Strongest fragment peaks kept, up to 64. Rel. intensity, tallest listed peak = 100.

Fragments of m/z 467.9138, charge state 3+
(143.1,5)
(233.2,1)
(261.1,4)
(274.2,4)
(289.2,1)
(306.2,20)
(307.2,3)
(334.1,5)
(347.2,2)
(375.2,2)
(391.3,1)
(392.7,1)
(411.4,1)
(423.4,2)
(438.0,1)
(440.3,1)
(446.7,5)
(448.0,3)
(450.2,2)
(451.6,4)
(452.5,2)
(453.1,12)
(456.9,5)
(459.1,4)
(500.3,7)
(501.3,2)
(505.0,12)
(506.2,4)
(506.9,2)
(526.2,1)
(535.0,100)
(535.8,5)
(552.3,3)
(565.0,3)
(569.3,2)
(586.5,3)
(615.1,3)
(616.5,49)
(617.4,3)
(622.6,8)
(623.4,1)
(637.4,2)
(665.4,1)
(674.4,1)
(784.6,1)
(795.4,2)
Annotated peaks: 274.2 [y2+ +VR], 637.4 [y5+ +HPE], 456.9 [y7++ +QF], 535.0 [y9++ +GV], 616.5 [y10++ +Y], 334.1 [b2+ +[Carbamidomethyl]-IY], 451.6 [b7++], 565.0 [b9++ +PE], 143.1 [a1+], 306.2 [a2+]
Peptide call: [Carbamidomethyl]-IYGVQFHPEVR, 0.80; something else, 0.20

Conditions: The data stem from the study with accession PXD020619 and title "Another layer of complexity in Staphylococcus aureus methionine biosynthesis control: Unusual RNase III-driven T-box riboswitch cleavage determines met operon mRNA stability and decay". The sample analysed here came from Staphylococcus aureus subsp. aureus str. Newman. Recorded for this sample: strain: Newman; material: cells; medium: chemically defined medium without methionine; treatment: methionine addition after methionine deprivation; dose: 10 mM methionine; time: 240 min after methionine addition; method: Orbitrap Elite, label-free. Peptides were generated by digestion with trypsin. Tandem mass spectra were obtained by CID. Fragment tolerance: 0.5 m/z.